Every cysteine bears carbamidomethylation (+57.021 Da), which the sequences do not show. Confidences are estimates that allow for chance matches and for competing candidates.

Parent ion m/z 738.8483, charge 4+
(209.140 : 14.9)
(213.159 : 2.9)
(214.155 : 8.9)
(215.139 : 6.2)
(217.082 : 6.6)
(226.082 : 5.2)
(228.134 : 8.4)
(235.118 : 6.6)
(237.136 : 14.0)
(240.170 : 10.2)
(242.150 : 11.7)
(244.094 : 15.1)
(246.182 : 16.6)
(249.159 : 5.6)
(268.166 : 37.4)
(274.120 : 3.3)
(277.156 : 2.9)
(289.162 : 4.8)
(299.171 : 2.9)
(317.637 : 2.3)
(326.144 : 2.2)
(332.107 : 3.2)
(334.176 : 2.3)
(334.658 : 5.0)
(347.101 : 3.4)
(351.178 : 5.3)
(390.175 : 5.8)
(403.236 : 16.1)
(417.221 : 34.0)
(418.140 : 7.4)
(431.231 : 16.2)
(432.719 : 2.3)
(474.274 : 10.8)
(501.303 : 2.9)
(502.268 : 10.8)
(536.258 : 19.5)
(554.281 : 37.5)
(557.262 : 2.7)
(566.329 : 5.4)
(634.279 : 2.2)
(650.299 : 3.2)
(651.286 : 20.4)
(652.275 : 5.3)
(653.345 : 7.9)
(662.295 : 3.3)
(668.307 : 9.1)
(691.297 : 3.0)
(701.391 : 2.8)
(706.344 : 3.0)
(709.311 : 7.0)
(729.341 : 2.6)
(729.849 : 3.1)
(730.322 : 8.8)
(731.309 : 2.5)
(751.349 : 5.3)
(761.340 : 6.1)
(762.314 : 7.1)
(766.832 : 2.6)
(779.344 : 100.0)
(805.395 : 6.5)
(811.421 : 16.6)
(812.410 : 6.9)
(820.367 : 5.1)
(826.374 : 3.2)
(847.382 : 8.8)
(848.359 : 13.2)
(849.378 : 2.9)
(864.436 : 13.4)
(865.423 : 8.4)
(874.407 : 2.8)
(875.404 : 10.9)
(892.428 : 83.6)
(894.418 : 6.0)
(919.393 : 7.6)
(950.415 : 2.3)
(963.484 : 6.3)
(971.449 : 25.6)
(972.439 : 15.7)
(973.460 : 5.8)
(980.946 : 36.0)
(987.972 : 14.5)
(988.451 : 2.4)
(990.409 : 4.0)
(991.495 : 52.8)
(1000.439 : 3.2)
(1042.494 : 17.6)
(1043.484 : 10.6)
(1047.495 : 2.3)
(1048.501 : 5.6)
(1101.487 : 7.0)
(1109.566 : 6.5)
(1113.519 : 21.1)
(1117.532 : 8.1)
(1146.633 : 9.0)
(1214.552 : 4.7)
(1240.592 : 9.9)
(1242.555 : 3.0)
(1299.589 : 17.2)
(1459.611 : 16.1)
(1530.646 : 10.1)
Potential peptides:
1) HVNGQDQIVPGLYACGEAACASVHGANR selected as M+1 [very likely]
Modified residues: only the fixed ones | Intensity explained: 70% | Bonds covered: 19 of 27 | Protein match: Succinate dehydrogenase [ubiquinone] flavoprotein subunit, mitochondrial (SDHA, P31040) | Protein positions: 424-451 | Stretches of unproven order: H1-V2, G4-Q5, P10-Y13, A21-S22, G25-A26, N27-R28
Assigned peaks: 209.140 = a2, 213.159 = IV internal, 214.155 = QI-CO internal, 237.136 = b2, 242.150 = QI internal, 244.094 = QD internal, 249.159 = LY-CO internal, 268.166 = PGL internal, 277.156 = LY internal, 289.162 = y2, 317.637 = b6-NH3++, 326.144 = b6++, 334.176 = GLY internal, 347.101 = CGE internal, 351.178 = b3, 390.175 = b7++, 417.221 = y4, 418.140 = ACGE internal, 431.231 = PGLY internal, 502.268 = PGLYA internal, 536.258 = b5, 554.281 = y5, 557.262 = y11++, 650.299 = y13++, 651.286 = b6, 653.345 = y6, 662.295 = PGLYAC internal, 730.322 = y14++, 751.349 = a7, 761.340 = b7-H2O, 762.314 = b7-NH3, 779.344 = b7, 811.421 = y8, 864.436 = a8, 874.407 = b8-H2O, 875.404 = b8-NH3, 892.428 = b8, 971.449 = y9, 972.439 = y19-NH3++, 980.946 = y19++, 991.495 = b9, 1042.494 = y10, 1113.519 = y11, 1242.555 = y12, 1299.589 = y13, 1459.611 = y14, 1530.646 = y15

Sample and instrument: The sample was prepared from Homo sapiens. Conditions of this sample: material: cell line; strain: OVCAR3. Proteins were digested with trypsin. Method used for fragmentation: HCD.